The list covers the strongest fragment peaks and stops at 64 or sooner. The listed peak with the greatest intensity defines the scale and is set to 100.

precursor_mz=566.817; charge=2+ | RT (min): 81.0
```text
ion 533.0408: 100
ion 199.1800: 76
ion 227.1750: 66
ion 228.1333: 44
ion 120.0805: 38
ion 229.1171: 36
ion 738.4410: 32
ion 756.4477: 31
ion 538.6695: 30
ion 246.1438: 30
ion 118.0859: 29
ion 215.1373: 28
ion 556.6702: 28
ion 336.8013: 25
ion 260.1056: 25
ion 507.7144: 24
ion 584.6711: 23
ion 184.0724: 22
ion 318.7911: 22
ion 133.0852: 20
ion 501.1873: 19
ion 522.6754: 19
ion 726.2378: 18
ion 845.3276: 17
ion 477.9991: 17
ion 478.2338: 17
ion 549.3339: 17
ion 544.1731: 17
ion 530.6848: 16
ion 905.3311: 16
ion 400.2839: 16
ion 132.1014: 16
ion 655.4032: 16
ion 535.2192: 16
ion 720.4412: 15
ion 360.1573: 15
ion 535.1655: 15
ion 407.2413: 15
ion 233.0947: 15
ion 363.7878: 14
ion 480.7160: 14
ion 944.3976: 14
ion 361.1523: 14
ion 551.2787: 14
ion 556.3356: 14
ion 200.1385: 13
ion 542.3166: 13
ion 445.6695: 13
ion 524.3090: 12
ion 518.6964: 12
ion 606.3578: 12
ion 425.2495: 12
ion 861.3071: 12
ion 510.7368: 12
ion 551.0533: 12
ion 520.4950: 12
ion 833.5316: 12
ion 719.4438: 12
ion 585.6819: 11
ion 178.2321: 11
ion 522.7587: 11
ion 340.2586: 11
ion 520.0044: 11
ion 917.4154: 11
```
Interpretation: LLLDTVTMQV - very high, 99%
PTMs: none
Formula: C50H89N11O16S
Matched intensity: 32%
Bonds covered: 7 of 9
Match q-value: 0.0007
Protein: Coatomer subunit gamma-1 (COPG1, Q9Y678)
Protein positions: 847-856
Neutral mass: 1131.619 Da
Identified fragments:
118.0859	y(1)
199.1800	a(2)
227.1750	b(2)
228.1333	y(2)-H2O
229.1171	y(2)-NH3
246.1438	y(2)
340.2586	b(3)
360.1573	y(3)-NH3
361.1523	internal TMQ
478.2338	y(4)
556.3356	b(5)
655.4032	b(6)
738.4410	b(7)-H2O
756.4477	b(7)

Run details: Sample organism: Homo sapiens. HLA ligandomics of clear cell renal cell carcinoma tumors, paired non-tumor kidney tissue and benign tissues was used to find tumor-exclusive HLA-presented peptides. These were intersected with ccRCC-enriched pathway genes from transcriptomics to propose immunotherapy targets. Experimental condition: material: tumor tissue; clinical group: clear cell renal cell carcinoma; extract: HLA class I peptides (W6/32 immunoprecipitation). A protease was not used on the sample before the peptides were measured. The spectra come from LTQ Orbitrap, and fragmentation was by HCD.